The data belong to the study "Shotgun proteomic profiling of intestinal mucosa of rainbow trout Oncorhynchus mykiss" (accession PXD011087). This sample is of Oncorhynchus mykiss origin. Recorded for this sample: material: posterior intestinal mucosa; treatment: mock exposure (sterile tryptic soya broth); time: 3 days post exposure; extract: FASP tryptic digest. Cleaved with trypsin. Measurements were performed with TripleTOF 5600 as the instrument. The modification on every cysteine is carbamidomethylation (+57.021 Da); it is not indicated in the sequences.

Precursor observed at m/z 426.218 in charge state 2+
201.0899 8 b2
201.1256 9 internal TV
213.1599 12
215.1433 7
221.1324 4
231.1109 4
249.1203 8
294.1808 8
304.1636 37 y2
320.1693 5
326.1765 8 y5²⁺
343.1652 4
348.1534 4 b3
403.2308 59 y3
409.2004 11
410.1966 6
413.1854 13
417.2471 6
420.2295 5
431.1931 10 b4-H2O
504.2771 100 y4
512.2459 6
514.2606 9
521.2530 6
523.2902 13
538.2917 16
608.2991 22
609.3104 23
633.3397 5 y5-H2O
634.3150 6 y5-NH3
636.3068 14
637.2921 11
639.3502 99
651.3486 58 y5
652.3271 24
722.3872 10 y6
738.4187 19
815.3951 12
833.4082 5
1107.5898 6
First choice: EAFTVER (confidence 0.98)
Chemical formula: C37H58N10O13
Bonds covered: 5 of 6
Neutral mass: 850.421 Da
Order taken from the database: E6-R7